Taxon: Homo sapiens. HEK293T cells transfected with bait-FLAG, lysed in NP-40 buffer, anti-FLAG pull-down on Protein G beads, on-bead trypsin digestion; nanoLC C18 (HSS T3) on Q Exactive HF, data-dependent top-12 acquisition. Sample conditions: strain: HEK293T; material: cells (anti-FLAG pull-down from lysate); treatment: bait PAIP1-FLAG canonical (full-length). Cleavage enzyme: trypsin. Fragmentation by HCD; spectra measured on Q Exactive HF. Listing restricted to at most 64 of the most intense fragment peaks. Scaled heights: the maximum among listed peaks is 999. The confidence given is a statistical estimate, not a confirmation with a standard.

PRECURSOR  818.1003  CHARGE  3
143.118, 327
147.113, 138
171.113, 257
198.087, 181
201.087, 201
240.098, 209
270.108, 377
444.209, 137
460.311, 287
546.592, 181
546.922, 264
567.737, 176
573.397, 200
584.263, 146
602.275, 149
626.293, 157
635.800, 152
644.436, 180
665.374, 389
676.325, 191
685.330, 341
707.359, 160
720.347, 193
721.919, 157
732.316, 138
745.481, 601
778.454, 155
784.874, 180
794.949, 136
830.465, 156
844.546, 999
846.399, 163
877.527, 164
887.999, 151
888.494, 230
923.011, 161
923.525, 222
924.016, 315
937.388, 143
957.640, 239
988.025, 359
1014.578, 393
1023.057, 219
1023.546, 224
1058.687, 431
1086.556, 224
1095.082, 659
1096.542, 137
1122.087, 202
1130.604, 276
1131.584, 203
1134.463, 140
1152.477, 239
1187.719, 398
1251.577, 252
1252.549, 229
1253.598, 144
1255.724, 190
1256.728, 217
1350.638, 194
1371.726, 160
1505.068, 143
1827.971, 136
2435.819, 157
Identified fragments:
- 147.113: y1
- 460.311: y4
- 573.397: y5
- 644.436: y6
- 745.481: y7
- 844.546: y8
- 957.640: y9
- 1058.687: y10
- 1187.719: y11
- 171.113: b2
- 444.209: b5
- 602.275: b7
- 937.388: b10
- 1152.477: b13
- 888.494: y17-H2O²⁺
- 584.263: b7-H2O
- 1134.463: b13-H2O
- 143.118: a2
Best match: AVSDASAGDYGSAIETLVTAISLIK - 99%
Theoretical neutral mass: 2451.2745 Da
Protein match: Cleavage and polyadenylation specificity factor subunit 6 (CPSF6, Q16630)
Protein positions: 432-456
Organism: Homo sapiens
Order not shown by the fragments: A1-V2, S3-A5, S6-A7, G8-Y10, G11-A13, S22-I24